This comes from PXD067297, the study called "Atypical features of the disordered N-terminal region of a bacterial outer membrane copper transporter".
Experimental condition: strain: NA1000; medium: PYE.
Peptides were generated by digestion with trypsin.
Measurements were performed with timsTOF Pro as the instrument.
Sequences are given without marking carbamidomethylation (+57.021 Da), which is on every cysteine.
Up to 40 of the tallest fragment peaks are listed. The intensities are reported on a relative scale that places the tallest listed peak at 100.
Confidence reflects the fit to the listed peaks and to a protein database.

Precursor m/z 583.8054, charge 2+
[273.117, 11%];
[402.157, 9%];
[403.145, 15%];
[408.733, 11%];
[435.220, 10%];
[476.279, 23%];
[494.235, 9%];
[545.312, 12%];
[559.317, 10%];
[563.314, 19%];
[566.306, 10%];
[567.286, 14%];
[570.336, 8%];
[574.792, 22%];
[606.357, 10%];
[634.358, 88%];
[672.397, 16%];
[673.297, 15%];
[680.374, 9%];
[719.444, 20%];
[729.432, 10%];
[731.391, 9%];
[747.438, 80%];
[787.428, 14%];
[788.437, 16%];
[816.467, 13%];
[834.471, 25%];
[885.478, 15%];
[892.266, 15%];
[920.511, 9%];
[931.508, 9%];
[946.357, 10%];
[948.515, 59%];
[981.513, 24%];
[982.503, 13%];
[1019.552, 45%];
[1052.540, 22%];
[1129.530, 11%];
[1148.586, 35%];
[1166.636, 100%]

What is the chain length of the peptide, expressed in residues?
11 residues in total.

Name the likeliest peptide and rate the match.
KALYSAISNAE (99%)

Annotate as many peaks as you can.
int SNA: 273.117
y4-H2O: 402.157
y4-NH3: 403.145
b8-H2O^2+: 408.733
b5-H2O: 545.312
b5: 563.314
a6: 606.357
b6: 634.358
a7: 719.444
b7-H2O: 729.432
b7: 747.438
b8-H2O: 816.467
b8: 834.471
b9: 948.515
b10: 1019.552

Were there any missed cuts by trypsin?
1 (after K1).

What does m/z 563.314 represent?
The peak at m/z 563.314 is the ion b5, which here means the first 5 residues (KALYS), charge 1+.

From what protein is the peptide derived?
Large ribosomal subunit protein uL22 (rplV, Q9A8U8), residues 61 to 71.

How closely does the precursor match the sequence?
The m/z should be 583.8062 in theory, so the error is -1.4 ppm.